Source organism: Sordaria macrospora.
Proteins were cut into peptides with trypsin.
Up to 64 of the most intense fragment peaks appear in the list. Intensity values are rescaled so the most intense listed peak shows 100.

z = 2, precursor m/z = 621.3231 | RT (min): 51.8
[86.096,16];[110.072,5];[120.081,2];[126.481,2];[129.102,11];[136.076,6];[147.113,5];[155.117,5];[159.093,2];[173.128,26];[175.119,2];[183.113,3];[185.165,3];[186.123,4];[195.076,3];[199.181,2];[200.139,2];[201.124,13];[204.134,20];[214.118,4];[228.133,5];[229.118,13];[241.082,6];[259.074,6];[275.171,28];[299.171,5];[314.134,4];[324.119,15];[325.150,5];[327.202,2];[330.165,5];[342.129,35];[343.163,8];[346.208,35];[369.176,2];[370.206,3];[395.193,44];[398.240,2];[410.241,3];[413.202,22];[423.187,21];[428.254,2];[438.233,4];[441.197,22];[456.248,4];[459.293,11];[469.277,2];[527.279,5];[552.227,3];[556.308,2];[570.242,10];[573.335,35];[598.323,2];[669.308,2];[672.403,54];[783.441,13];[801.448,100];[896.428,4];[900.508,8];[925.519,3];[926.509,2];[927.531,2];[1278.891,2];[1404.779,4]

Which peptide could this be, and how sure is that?
[Gln->pyro-Glu]-QETVEVNIAAGK
Chance of being right: 99%
Other candidates: none close

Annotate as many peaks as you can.
801.448 y8, 672.403 y7, 573.335 y6, 342.129 b3, 346.208 y4, 275.171 y3, 173.128 int(TV-28), 413.202 a4, 441.197 b4, 423.187 b4-18, 204.134 y2, 86.096 imm. L/I, 324.119 b3-18, 783.441 y8-18, 201.124 int(TV), 229.118 int(VE), 129.102 y1-18, 459.293 y5, 570.242 b5, 343.163 int(EVN), 900.508 y9, 241.082 b2, 228.133 int(NI), 147.113 y1, 299.171 int(NIA), 330.165 int(ETV), 325.150 int(EVN-18), 314.134 a3, 456.248 int(EVNI), 214.118 int(VN), 186.123 y2-18, 896.428 b8, 183.113 int(TV-18), 552.227 b5-18, 370.206 int(NIAA), 556.308 y6-17, 398.240 int(VNIA), 669.308 b6, 327.202 int(VNI), 200.139 int(NI-28)

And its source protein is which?
Probable alpha/beta-glucosidase agdC (SMACR_08332, A0A8S8ZNX0), residues 510 to 521.

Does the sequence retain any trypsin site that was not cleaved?
None present.